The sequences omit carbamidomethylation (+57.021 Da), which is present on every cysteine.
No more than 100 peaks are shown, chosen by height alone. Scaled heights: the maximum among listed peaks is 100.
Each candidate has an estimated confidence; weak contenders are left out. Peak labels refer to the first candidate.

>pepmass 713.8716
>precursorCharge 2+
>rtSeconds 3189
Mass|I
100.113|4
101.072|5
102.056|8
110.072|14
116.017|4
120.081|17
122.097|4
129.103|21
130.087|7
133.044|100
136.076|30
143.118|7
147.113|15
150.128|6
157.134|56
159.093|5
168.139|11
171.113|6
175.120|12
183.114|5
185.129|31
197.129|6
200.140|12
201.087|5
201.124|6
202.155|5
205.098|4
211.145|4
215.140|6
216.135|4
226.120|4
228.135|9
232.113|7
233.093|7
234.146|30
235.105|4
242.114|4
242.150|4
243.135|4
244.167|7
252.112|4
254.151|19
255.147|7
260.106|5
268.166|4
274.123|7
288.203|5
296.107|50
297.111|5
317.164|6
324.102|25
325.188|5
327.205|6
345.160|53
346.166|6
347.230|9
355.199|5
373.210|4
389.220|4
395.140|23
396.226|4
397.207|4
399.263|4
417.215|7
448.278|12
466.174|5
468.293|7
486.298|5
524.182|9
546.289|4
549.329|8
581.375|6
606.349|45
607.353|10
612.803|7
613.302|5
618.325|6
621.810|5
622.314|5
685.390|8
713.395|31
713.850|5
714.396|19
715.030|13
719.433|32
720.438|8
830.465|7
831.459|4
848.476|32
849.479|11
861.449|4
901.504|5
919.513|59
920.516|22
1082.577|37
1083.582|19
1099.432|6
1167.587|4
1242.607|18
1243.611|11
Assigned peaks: 147.113 -> y1 +K, 234.146 -> y2 +S, 347.230 -> y3 +I, 448.278 -> y4 +T, 549.329 -> y5 +T, 606.349 -> y6 +G, 719.433 -> y7 +L, 848.476 -> y8 +E, 919.513 -> y9 +A, 1082.577 -> y10 +Y, 1242.607 -> y11 +C, 621.810 -> y11^2, 185.129 -> b2 +AL, 345.160 -> b3 +C, 129.103 -> y1-H2O, 130.087 -> y1-NH3, 216.135 -> y2-H2O, 830.465 -> y8-H2O, 901.504 -> y9-H2O, 612.803 -> y11-H2O^2, 157.134 -> a2, 317.164 -> a3, 143.118 -> int. LG-CO, 171.113 -> int. LG, 183.114 -> int. IS-H2O, 197.129 -> int. TI-H2O, 201.087 -> int. AE, 201.124 -> int. IS, 215.140 -> int. TI, 243.135 -> int. EL, 274.123 -> int. LC, 296.107 -> int. CY-CO, 324.102 -> int. CY, 373.210 -> int. LGTT, 395.140 -> int. CYA, 524.182 -> int. CYAE, 102.056 -> imm. E, 133.044 -> imm. C(cam), 136.076 -> imm. Y, 297.111 -> int. CY-CO isotope, 346.166 -> b3 isotope, 607.353 -> y6 isotope, 613.302 -> y11-H2O^2 isotope, 622.314 -> y11^2 isotope, 720.438 -> y7 isotope, 849.479 -> y8 isotope, 920.516 -> y9 isotope, 1083.582 -> y10 isotope, 1243.611 -> y11 isotope
Candidates:
1. ALCYAELGTTISK (prob. 0.99)
Modifications: only the fixed ones | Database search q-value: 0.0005 | Stretches of unproven order: A1-L2

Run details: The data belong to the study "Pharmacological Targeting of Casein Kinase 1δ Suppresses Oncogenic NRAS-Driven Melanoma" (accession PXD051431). Species: Homo sapiens. Sample conditions: strain: SK-MEL-103; material: cells; treatment: bait: FLAG-S-NRAS Q61R; extract: tandem affinity purification (anti-FLAG then S-protein). The peptides result from digestion with trypsin. Spectra were recorded on Q Exactive using HCD fragmentation.